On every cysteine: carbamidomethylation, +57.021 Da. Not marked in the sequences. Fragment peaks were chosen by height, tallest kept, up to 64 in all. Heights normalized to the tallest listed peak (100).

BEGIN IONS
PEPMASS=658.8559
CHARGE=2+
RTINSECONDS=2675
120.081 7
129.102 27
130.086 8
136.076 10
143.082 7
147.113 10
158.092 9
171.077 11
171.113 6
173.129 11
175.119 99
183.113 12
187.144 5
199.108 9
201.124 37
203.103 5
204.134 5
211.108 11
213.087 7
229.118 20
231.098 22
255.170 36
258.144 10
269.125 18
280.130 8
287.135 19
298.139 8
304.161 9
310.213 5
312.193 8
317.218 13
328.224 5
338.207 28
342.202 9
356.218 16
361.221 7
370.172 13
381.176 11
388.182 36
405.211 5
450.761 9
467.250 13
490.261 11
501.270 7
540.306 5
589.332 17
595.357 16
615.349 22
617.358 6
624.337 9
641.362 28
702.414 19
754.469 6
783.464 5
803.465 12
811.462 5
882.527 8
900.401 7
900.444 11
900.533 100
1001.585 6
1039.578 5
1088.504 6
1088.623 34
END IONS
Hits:
1. Q[Deamidated]VSTPTLVEVSR [confident, 99%]
Modified residues: deamidation on Q1 | Molecular formula: C56H97N15O21 | Monoisotopic mass: 1315.6983 Da | Explained intensity: 29% | Backbone bonds with an ion: 8 of 11 | Taxon: Homo sapiens | Order not fixed by the main ion series: Q1-V2, S3-T4, V10-S11
Interpreted peaks:
m/z 158.09: y1-NH3
m/z 175.12: y1
m/z 201.12: a2
m/z 211.11: b2-H2O
m/z 229.12: b2
m/z 298.14: b3-H2O
m/z 312.19: internal PTL
m/z 342.20: internal LVE
m/z 361.22: y3
m/z 450.76: y8²⁺
m/z 490.26: y4
m/z 540.31: internal PTLVE
m/z 589.33: y5
m/z 702.41: y6
m/z 803.47: y7

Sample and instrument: Material from Homo sapiens was analysed. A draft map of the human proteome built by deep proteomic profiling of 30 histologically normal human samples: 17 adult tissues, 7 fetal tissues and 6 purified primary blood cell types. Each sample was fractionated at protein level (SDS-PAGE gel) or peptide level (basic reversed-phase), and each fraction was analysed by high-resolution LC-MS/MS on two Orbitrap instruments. Recorded for this sample: clinical group: histologically normal; time: fetal; material: gut; extract: basic reversed-phase peptide fractionation; method: basic reversed-phase fractionation, LTQ Orbitrap Elite; fraction: 01. The fragments were produced by HCD.